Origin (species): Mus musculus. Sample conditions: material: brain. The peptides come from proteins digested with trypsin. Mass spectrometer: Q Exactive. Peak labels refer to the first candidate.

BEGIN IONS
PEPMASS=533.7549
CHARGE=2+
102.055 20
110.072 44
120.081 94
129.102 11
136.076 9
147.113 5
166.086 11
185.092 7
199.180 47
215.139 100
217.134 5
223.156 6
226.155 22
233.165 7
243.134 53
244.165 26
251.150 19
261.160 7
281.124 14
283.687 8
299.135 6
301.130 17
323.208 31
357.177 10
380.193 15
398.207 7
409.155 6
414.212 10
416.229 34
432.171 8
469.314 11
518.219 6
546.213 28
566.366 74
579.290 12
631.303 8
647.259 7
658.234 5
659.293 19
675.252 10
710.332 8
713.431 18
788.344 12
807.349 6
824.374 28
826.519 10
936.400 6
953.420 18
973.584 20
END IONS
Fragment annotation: [(166.09, "y(1) +F"), (416.23, "y(3) +HL"), (579.29, "y(4) +Y"), (710.33, "y(5) +M"), (824.37, "y(6) +N"), (953.42, "y(7) +E"), (243.13, "b(2) +LE"), (357.18, "b(3) +N"), (788.34, "b(6) +MYH"), (261.16, "y(2)-H2O"), (807.35, "y(6)-NH3"), (936.40, "y(7)-NH3"), (215.14, "a(2)"), (223.16, "int HL-CO"), (251.15, "int HL"), (301.13, "int YH"), (409.16, "int NMY"), (414.21, "int YHL"), (432.17, "int MYH"), (546.21, "int NMYH"), (102.06, "Imm-E"), (110.07, "Imm-H"), (120.08, "Imm-F"), (136.08, "Imm-Y")]
Candidate sequences:
  LENMYHLF, secure
Modified residues: none
Elemental formula: C50H71N11O13S
Calculated mass: 1065.4954 Da
Precursor mass error: -0.1 ppm
Explained intensity: 59%
Bond coverage: 7 of 7
Organism: Mus musculus
Neutral mass: 1065.495 Da